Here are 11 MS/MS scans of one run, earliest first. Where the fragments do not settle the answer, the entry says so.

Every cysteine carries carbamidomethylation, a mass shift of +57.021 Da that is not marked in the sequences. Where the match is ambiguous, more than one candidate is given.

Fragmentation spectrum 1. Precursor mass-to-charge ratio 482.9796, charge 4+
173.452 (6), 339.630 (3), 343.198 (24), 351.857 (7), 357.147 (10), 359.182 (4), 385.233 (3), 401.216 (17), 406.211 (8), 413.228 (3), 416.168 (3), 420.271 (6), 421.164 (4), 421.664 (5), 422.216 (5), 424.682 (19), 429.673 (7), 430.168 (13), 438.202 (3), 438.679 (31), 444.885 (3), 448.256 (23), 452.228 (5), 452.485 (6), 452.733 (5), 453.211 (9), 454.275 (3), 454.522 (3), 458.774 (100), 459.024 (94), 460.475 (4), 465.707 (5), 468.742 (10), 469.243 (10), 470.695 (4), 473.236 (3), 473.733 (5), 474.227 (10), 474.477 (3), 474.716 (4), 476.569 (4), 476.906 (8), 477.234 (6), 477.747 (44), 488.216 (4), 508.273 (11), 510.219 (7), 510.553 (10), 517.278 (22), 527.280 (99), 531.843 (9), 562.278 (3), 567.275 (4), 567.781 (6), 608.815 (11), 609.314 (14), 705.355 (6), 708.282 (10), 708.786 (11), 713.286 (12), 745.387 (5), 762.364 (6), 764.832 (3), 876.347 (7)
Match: STHASNDYVERPPAPCK
Match confidence: 90%
Could also be: none in contention
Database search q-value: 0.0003
Protein match: Protein sprouty homolog 3 (Spry3, Q3UUD2)
Assigned peaks:
- 351.86: y(9)(3+)
- 357.15: b(7)(2+)
- 406.21: y(10)(3+)
- 413.23: y(7)(2+)
- 429.67: b(8)-18(2+)
- 430.17: b(8)-17(2+)
- 438.68: b(8)(2+)
- 453.21: b(12)(3+)
- 468.74: y(8)-18(2+)
- 469.24: y(8)-18(2+) 13C
- 477.75: y(8)(2+)
- 488.22: b(9)(2+)
- 527.28: y(9)(2+)
- 608.82: y(10)(2+)
- 609.31: y(10)(2+) 13C
- 713.29: b(7)
- 876.35: b(8)

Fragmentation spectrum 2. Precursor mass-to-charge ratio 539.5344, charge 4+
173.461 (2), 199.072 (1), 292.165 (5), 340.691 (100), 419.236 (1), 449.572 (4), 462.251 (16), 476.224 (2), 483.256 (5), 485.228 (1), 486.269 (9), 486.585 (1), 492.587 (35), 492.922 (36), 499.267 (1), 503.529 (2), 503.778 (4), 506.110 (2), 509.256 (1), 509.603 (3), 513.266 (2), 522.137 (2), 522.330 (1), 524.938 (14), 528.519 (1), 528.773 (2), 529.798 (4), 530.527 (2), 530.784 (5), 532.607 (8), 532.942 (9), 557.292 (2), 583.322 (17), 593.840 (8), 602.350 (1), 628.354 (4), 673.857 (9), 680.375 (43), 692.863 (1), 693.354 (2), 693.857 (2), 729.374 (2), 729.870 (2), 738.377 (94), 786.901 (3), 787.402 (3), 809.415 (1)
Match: TPPRRPVPVADCEPPPVDR
Match confidence: 90%
Could also be: none in contention
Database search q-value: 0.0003
Protein match: GRB2-associated-binding protein 1 (Gab1, Q9QYY0)
Assigned peaks:
- 292.17: y(5)(2+)
- 340.69: y(6)(2+)
- 449.57: b(12)(3+)
- 476.22: y(8)-18(2+)
- 485.23: y(8)(2+)
- 486.27: y(4)
- 492.59: b(13)(3+)
- 492.92: b(13)(3+) 13C
- 524.94: b(14)(3+)
- 557.29: b(15)(3+)
- 583.32: y(5)
- 593.84: b(11)(2+)
- 673.86: b(12)(2+)
- 680.38: y(6)
- 729.37: b(13)-18(2+)
- 729.87: b(13)-17(2+)
- 738.38: b(13)(2+)
- 786.90: b(14)(2+)
- 787.40: b(14)(2+) 13C
- 809.42: y(7)

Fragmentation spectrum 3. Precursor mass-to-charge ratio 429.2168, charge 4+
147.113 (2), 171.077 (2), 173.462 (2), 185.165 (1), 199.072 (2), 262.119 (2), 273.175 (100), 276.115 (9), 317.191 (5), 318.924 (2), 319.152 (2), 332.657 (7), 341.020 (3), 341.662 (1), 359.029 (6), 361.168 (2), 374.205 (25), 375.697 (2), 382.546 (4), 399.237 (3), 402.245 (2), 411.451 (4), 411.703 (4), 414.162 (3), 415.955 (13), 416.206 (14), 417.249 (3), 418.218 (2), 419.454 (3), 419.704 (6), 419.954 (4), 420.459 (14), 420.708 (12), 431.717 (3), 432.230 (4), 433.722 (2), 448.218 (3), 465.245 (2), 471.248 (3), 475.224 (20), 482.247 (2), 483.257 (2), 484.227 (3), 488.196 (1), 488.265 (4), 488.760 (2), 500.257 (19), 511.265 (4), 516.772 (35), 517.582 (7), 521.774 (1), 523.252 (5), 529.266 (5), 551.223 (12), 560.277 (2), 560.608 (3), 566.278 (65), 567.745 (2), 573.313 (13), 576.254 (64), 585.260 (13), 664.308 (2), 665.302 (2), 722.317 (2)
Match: QSSEHIGLDSDLREK
Match confidence: 99%
Could also be: none in contention
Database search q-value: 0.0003
Protein match: DENN domain-containing protein 5B (Dennd5b, A2RSQ0)
Assigned peaks:
- 147.11: y(1)
- 199.07: b(2)-17
- 273.18: y(4)(2+)
- 276.12: b(5)-18(2+)
- 332.66: b(6)-18(2+)
- 341.66: b(6)(2+)
- 361.17: b(7)-18(2+)
- 374.21: y(6)(2+)
- 382.55: y(10)(3+)
- 399.24: int(LRE)
- 414.16: b(4)-18
- 431.72: y(7)(2+)
- 471.25: y(12)(3+)
- 475.22: b(9)-18(2+)
- 484.23: b(9)(2+)
- 488.27: y(8)(2+)
- 500.26: y(13)(3+)
- 516.77: y(9)(2+)
- 523.25: b(14)(3+)
- 529.27: y(14)(3+)
- 551.22: b(5)-18
- 573.31: y(10)(2+)
- 576.25: b(11)-18(2+)
- 585.26: b(11)(2+)
- 664.31: b(6)-18
- 722.32: b(7)-17

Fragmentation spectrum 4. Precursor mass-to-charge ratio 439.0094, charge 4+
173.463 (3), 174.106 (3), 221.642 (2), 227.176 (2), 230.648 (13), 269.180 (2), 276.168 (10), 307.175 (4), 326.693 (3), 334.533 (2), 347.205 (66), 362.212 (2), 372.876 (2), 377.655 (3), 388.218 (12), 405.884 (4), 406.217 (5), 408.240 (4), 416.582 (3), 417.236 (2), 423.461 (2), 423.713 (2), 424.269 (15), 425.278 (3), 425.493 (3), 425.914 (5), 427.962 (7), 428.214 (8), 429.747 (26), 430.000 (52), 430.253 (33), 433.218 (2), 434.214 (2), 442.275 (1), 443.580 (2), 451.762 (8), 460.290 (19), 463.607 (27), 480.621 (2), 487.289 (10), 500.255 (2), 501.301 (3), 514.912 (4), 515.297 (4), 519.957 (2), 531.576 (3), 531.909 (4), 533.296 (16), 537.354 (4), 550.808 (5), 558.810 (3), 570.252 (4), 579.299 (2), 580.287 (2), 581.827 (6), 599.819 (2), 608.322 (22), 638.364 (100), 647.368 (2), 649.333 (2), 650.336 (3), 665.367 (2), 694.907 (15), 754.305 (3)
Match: EALSRPTRTAPLIATR
Match confidence: 80%
Could also be: none in contention
Assigned peaks:
- 174.11: y(3)(2+)
- 221.64: y(4)-18(2+)
- 227.18: int(LI)
- 230.65: y(4)(2+)
- 276.17: y(2)
- 347.21: y(3)
- 442.28: y(4)-18
- 460.29: y(4)
- 480.62: y(13)(3+)
- 533.30: b(10)-18(2+)
- 581.83: b(11)-18(2+)
- 638.36: b(12)-18(2+)
- 647.37: b(12)(2+)
- 694.91: b(13)-18(2+)

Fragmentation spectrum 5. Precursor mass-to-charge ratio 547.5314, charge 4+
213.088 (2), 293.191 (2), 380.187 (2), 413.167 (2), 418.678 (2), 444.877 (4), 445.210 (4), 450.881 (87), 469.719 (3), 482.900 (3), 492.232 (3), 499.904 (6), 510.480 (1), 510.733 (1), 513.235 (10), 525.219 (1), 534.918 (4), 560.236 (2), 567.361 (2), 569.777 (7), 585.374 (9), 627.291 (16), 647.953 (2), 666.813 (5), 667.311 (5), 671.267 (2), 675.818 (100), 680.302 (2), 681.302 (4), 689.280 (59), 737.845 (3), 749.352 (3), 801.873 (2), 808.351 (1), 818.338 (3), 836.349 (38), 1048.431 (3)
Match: HLAQIGDEMDHNIQPTLVR
Match confidence: 60%
Could also be: none in contention
Assigned peaks:
- 293.19: y(5)(2+)
- 492.23: b(13)(3+)
- 534.92: b(14)(3+)
- 567.36: y(5)-18
- 585.37: y(5)
- 681.30: b(12)(2+)
- 737.85: b(13)(2+)
- 801.87: b(14)(2+)
Probable co-eluting peptide: FPAEDEFPDLSSHNNHMAK, charge 4, m/z 547.25; its peaks: b(4) 445.21, b(5) 560.24, b(6) 689.28, b(7) 836.35, b(9) 1048.43

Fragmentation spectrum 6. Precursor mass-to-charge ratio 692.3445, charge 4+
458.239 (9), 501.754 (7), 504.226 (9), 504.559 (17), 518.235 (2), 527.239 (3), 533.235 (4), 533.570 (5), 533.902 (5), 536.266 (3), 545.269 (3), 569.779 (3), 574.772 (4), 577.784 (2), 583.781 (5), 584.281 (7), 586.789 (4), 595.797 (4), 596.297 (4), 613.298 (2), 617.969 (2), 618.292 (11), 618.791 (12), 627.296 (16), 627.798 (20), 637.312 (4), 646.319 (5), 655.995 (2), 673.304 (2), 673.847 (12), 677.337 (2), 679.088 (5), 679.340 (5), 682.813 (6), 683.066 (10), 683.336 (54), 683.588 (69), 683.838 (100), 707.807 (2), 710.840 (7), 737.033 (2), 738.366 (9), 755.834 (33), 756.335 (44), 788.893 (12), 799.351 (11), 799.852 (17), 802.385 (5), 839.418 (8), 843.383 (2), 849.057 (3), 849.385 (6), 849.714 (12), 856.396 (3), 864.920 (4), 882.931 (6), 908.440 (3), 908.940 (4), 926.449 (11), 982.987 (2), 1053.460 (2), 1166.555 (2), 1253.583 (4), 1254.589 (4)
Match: ARDGASPFISSTTEGENFEQTPLRR
Match confidence: 90%
Could also be: none in contention
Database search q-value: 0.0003
Protein match: DENN domain-containing protein 5A (Dennd5a, Q6PAL8)
Assigned peaks:
- 458.24: b(9)(2+)
- 501.75: b(10)(2+)
- 536.27: b(11)-18(2+)
- 545.27: b(11)(2+)
- 586.79: b(12)-18(2+)
- 595.80: b(12)(2+)
- 596.30: b(12)(2+) 13C
- 617.97: y(16)(3+)
- 637.31: b(7)-18
- 646.32: b(13)(2+)
- 673.85: y(11)(2+)
- 710.84: b(14)(2+)
- 737.03: y(19)(3+)
- 738.37: y(12)(2+)
- 788.89: y(13)(2+)
- 802.39: b(8)
- 839.42: y(14)(2+)
- 882.93: y(15)(2+)
- 926.45: y(16)(2+)
- 982.99: y(17)(2+)

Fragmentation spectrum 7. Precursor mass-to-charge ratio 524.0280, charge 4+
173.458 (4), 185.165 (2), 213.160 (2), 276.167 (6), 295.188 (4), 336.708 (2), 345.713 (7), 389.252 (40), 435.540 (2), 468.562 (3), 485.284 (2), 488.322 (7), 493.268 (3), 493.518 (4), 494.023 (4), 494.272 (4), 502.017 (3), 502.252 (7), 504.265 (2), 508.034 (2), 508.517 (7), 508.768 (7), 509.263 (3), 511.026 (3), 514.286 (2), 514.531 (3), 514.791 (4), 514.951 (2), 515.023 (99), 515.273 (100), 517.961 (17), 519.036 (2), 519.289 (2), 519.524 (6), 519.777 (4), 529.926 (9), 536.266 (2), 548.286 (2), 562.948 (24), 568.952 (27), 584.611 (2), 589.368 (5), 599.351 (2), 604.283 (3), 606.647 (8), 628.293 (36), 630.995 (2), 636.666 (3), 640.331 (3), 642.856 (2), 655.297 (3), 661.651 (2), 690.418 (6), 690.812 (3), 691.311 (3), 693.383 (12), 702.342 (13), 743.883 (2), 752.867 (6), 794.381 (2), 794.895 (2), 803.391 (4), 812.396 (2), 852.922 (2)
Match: CDLHRLEEGPPVTTVLTR
Match confidence: 90%
Could also be: none in contention
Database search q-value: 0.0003
Protein match: Pyruvate dehydrogenase E1 component subunit alpha, somatic form, mitochondrial (Pdha1, P35486)
Assigned peaks:
- 276.17: y(2)
- 295.19: y(5)(2+)
- 336.71: y(6)-18(2+)
- 345.71: y(6)(2+)
- 389.25: y(3)
- 435.54: b(11)(3+)
- 468.56: b(12)(3+)
- 488.32: y(4)
- 502.25: b(13)(3+)
- 519.52: parent-18(4+)
- 519.78: parent-17(4+)
- 568.95: b(15)(3+)
- 589.37: y(5)
- 604.28: b(10)(2+)
- 606.65: b(16)(3+)
- 640.33: b(17)(3+)
- 690.42: y(6)
- 702.34: b(12)(2+)
- 752.87: b(13)(2+)
- 794.38: b(14)-18(2+)
- 803.39: b(14)(2+)
- 852.92: b(15)(2+)

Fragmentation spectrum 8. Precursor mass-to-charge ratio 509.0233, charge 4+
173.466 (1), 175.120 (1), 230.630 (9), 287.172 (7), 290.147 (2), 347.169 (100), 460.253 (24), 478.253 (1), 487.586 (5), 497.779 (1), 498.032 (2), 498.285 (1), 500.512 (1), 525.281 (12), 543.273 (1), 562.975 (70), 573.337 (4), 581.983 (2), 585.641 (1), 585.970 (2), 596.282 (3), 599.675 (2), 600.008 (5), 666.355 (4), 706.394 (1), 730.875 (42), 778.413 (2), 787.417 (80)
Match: TLILSTHHLDEAELLGDR
Match confidence: 90%
Could also be: none in contention
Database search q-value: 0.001
Protein match: ATP-binding cassette sub-family A member 7 (Abca7, Q91V24)
Assigned peaks:
- 175.12: y(1)
- 230.63: y(4)(2+)
- 287.17: y(5)(2+)
- 290.15: y(2)
- 347.17: y(3)
- 460.25: y(4)
- 487.59: b(13)(3+)
- 525.28: b(14)(3+)
- 562.98: b(15)(3+)
- 573.34: y(5)
- 581.98: b(16)(3+)
- 666.36: b(12)(2+)
- 730.88: b(13)(2+)
- 778.41: b(14)-18(2+)
- 787.42: b(14)(2+)

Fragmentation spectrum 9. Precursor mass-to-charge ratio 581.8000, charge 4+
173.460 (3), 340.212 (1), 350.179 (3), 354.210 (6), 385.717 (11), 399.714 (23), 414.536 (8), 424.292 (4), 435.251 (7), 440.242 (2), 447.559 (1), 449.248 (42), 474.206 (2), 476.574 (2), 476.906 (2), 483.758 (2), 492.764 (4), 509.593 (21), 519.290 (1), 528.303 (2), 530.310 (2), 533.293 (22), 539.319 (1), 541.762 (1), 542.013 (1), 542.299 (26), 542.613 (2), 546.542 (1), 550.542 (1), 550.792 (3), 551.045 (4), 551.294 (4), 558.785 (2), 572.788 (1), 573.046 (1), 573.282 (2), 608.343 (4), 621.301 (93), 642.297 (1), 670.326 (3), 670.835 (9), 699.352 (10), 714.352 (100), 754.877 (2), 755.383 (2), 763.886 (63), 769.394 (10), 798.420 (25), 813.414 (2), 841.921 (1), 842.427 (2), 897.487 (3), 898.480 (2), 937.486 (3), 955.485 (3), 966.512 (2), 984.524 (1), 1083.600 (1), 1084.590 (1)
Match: KPVVDCVVSVPSFYTDAERR
Match confidence: 90%
Could also be: none in contention
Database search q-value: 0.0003
Protein match: Heat shock 70 kDa protein 4 (Hspa4, Q61316)
Assigned peaks:
- 350.18: b(6)(2+)
- 399.71: b(7)(2+)
- 414.54: y(10)(3+)
- 424.29: b(4)
- 440.24: b(8)-18(2+)
- 447.56: y(11)(3+)
- 449.25: b(8)(2+)
- 474.21: int(VVDC)
- 476.57: y(12)(3+)
- 476.91: y(12)(3+) 13C
- 483.76: b(9)-18(2+)
- 492.76: b(9)(2+)
- 509.59: y(13)(3+)
- 533.29: b(10)-18(2+)
- 539.32: b(5)
- 542.30: b(10)(2+)
- 542.61: y(14)(3+)
- 621.30: y(10)(2+)
- 670.33: int(PVVDCV)
- 670.84: y(11)(2+)
- 699.35: b(6)
- 714.35: y(12)(2+)
- 754.88: y(13)-18(2+)
- 755.38: y(13)-18(2+) 13C
- 763.89: y(13)(2+)
- 798.42: b(7)
- 813.41: y(14)(2+)
- 897.49: b(8)
- 966.51: b(9)-18
- 984.52: b(9)

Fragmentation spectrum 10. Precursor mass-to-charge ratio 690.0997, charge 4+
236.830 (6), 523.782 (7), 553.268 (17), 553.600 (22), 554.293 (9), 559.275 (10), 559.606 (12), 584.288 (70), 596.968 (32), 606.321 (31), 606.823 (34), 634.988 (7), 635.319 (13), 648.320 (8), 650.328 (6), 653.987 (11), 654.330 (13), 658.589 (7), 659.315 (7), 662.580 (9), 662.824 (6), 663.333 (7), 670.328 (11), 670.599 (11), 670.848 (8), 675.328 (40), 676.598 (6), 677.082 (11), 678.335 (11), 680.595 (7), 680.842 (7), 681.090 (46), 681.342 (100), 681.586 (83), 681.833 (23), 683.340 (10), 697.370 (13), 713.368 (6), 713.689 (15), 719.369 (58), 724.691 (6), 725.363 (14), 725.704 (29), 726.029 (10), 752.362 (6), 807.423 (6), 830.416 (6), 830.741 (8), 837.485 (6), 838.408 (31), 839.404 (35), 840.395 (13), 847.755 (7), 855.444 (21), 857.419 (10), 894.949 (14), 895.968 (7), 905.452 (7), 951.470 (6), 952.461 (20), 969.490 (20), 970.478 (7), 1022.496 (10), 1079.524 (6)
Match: LHMAQHYQSGPVPGTAINGTLPLSHM
Match confidence: 90%
Could also be: none in contention
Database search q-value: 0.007
Protein match: SRY (sex determining region Y)-box 2 (Sox2, Q60I23)
Assigned peaks:
- 554.29: int(PGTAIN)
- 559.28: b(16)(3+)
- 559.61: b(16)(3+) 13C
- 584.29: y(5)
- 596.97: b(17)(3+)
- 634.99: b(18)(3+)
- 635.32: b(18)(3+) 13C
- 653.99: b(19)(3+)
- 675.33: b(12)(2+)
- 697.37: y(6)
- 725.36: b(21)(3+)
- 752.36: b(14)(2+)
- 838.41: b(16)(2+)
- 855.44: y(8)
- 894.95: b(17)(2+)
- 951.47: y(9)-18
- 952.46: y(9)-17
- 969.49: y(9)
- 1022.50: b(20)-17(2+)

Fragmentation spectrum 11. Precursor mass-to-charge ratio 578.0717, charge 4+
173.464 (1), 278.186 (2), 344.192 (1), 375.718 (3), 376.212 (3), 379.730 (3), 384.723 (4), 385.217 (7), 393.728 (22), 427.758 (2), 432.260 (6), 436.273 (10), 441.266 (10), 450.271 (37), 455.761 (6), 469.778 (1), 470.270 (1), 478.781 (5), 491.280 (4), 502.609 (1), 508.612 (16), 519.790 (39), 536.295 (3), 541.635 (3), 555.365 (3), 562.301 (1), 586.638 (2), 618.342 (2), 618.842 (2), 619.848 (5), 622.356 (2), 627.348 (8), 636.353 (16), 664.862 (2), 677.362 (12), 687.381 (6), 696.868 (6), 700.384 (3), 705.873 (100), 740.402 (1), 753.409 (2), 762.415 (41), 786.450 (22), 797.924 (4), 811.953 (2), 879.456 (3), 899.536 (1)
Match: LRTTTNVLGDSLGAGIVEHLSR
Match confidence: 90%
Could also be: none in contention
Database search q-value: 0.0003
Protein match: Excitatory amino acid transporter 1 (Slc1a3, P56564)
Assigned peaks:
- 344.19: b(6)(2+)
- 384.72: b(7)-18(2+)
- 385.22: b(7)-17(2+)
- 393.73: b(7)(2+)
- 441.27: b(8)-18(2+)
- 450.27: b(8)(2+)
- 455.76: y(8)(2+)
- 469.78: b(9)-18(2+)
- 470.27: b(9)-17(2+)
- 478.78: b(9)(2+)
- 491.28: y(9)(2+)
- 508.61: y(15)(3+)
- 519.79: y(10)(2+)
- 536.30: b(10)(2+)
- 541.64: y(16)(3+)
- 619.85: y(12)(2+)
- 627.35: b(12)-18(2+)
- 636.35: b(12)(2+)
- 664.86: b(13)(2+)
- 677.36: y(13)(2+)
- 687.38: b(6)
- 696.87: y(14)-18(2+)
- 700.38: b(14)(2+)
- 705.87: y(14)(2+)
- 740.40: y(6)
- 753.41: y(15)-18(2+)
- 762.42: y(15)(2+)
- 786.45: b(7)
- 811.95: y(16)(2+)
- 899.54: b(8)

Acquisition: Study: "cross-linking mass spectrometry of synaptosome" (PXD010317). Taxon: Mus musculus. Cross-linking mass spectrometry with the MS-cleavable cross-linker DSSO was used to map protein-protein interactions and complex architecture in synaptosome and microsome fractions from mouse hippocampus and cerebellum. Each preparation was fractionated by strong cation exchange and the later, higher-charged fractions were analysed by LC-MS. Sample conditions: run type: fraction series; strain: C57BL/6; material: cerebellum; extract: synaptosome fraction; treatment: DSSO cross-linking; fraction: SCX fraction 19. The enzyme used for digestion was trypsin. Instrument: LTQ Orbitrap Elite; fragmentation: CID.